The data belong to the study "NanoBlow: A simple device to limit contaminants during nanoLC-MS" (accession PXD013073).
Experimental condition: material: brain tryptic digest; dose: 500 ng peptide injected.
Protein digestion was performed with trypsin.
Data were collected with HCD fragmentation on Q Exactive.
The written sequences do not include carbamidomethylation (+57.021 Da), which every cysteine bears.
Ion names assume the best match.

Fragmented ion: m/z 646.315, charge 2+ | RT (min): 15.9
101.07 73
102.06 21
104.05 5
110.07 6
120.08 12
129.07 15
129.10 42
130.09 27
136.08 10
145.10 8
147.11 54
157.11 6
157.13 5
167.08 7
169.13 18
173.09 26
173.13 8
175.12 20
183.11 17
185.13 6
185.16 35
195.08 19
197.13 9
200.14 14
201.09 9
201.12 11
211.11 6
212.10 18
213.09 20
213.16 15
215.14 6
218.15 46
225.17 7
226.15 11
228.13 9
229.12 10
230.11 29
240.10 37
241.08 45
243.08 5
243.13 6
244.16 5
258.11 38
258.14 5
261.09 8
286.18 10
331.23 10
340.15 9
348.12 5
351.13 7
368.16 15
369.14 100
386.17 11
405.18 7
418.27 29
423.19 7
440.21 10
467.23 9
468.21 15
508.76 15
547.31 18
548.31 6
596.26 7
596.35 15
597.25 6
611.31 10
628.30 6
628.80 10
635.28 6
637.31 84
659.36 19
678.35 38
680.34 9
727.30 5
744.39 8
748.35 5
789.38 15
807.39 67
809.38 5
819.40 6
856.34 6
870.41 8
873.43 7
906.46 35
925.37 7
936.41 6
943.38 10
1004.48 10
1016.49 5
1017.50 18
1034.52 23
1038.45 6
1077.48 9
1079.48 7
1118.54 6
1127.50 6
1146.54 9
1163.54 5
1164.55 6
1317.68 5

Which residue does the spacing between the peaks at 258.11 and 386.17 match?
Observed difference: 128.06. Matching residue: glutamine (Q). Residue mass: 128.06.

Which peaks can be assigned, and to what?
  147.11 y1
  218.15 y2
  331.23 y3
  418.27 y4
  547.31 y5
  678.35 y6
  807.39 y7
  906.46 y8
  1034.52 y9
  258.11 b2
  386.17 b3
  129.10 y1-H2O
  130.09 y1-NH3
  200.14 y2-H2O
  201.12 y2-NH3
  789.38 y7-H2O
  1017.50 y9-NH3
  508.76 y9-H2O(2+)
  1146.54 y10-NH3
  240.10 b2-H2O
  241.08 b2-NH3
  368.16 b3-H2O
  369.14 b3-NH3
  467.23 b4-H2O
  468.21 b4-NH3
  596.26 b5-H2O
  597.25 b5-NH3
  856.34 b7-H2O
  943.38 b8-H2O
  1127.50 b10-H2O
  101.07 a1
  230.11 a2
  637.31 precursor-H2O(2+)
  157.13 int LA-CO
  185.13 int LA
  211.11 int VE-H2O
  228.13 int QV
  229.12 int VE
  243.08 int EM-H2O
  261.09 int EM
  348.12 int MES
  102.06 imm. E
  104.05 imm. M

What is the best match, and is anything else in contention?
QEQVEMESLAK, probability 99%

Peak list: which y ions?
y1, y2, y3, y4, y5, y6, y7, y8 and y9.

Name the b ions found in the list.
b2 and b3.

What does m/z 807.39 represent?
The ion y7 gives the peak at m/z 807.39; it corresponds to the last 7 residues (EMESLAK), charge 1+.